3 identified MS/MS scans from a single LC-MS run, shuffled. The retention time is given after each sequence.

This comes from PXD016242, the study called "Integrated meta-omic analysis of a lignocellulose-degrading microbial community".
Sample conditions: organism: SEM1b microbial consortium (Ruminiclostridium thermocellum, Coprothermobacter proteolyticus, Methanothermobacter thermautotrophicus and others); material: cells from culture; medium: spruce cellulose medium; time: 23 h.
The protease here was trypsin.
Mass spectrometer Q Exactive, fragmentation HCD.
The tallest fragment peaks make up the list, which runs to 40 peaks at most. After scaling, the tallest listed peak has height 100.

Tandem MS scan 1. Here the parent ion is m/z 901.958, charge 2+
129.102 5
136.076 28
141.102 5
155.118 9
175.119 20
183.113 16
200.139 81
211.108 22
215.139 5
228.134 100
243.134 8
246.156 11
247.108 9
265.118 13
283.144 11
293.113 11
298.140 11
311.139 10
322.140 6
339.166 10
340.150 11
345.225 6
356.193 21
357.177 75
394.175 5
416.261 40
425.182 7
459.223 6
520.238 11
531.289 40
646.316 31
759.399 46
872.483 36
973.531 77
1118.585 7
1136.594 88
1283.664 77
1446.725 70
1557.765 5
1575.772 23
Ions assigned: 175.119 (y_1), 246.156 (y_2), 345.225 (y_3), 416.261 (y_4), 531.289 (y_5), 646.316 (y_6), 759.399 (y_7), 872.483 (y_8), 973.531 (y_9), 1136.594 (y_10), 1283.664 (y_11), 1446.725 (y_12), 1575.772 (y_13), 228.134 (b_2), 357.177 (b_3), 520.238 (b_4), 1118.585 (y_10-H2O), 211.108 (b_2-NH3), 339.166 (b_3-H2O), 340.150 (b_3-NH3), 200.139 (a_2), 215.139 (int TL), 243.134 (int LQ[+0.9840]), 247.108 (int YT-H2O), 265.118 (int YT), 283.144 (int YF-CO), 293.113 (int Q[+0.9840]Y), 311.139 (int YF), 136.076 (imm Y)
Top candidate: NLQ[+0.9840]YFYTLIDDAVAR 99%
Eluted at 66.8 min

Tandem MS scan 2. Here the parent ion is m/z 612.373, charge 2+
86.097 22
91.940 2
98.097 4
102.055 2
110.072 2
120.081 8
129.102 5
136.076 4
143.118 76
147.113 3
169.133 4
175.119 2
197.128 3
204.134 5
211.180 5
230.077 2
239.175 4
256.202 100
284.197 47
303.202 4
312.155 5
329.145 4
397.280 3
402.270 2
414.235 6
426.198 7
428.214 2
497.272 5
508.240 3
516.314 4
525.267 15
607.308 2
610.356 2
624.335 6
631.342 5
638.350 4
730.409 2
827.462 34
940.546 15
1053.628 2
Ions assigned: 147.113 (y_1), 204.134 (y_2), 303.202 (y_3), 402.270 (y_4), 516.314 (y_5), 631.342 (y_6), 730.409 (y_7), 827.462 (y_8), 414.235 (y_8 2+), 940.546 (y_9), 1053.628 (y_10), 284.197 (b_2), 397.280 (b_3), 129.102 (y_1-H2O), 143.118 (a_1), 256.202 (a_2), 169.133 (int PV-CO), 197.128 (int PV), 230.077 (int DN), 312.155 (int PVD), 329.145 (int VDN), 426.198 (int PVDN), 428.214 (int VDNV), 525.267 (int PVDNV), 624.335 (int PVDNVV), 86.097 (imm L/I)
Top candidate: [+57.0215]-LLLPVDNVVGK 85%
Eluted at 44.8 min

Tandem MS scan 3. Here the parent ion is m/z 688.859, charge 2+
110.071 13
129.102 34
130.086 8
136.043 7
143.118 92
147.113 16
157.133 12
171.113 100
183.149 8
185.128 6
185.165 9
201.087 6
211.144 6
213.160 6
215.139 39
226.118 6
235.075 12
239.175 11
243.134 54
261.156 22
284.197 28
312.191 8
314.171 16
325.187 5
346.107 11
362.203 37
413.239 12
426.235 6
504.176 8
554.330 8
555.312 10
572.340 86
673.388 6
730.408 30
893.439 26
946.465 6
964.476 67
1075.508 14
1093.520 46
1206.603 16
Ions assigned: 147.113 (y_1), 261.156 (y_2), 362.203 (y_3), 572.340 (y_5), 673.388 (y_6), 730.408 (y_7), 893.439 (y_8), 964.476 (y_9), 1093.520 (y_10), 1206.603 (y_11), 171.113 (b_2), 284.197 (b_3), 413.239 (b_4), 129.102 (y_1-H2O), 130.086 (y_1-NH3), 554.330 (y_5-H2O), 555.312 (y_5-NH3), 946.465 (y_9-H2O), 1075.508 (y_10-H2O), 143.118 (a_2), 183.149 (int PL-CO), 185.165 (int VI-CO), 201.087 (int EA), 211.144 (int PL), 213.160 (int VI), 215.139 (int LT), 235.075 (int AM[+31.9898]), 243.134 (int IE), 312.191 (int TPL), 314.171 (int IEA), 426.235 (int PLTN)
Top candidate: AVIEAM[+31.9898]GTPLTNK 90%
Eluted at 25.6 min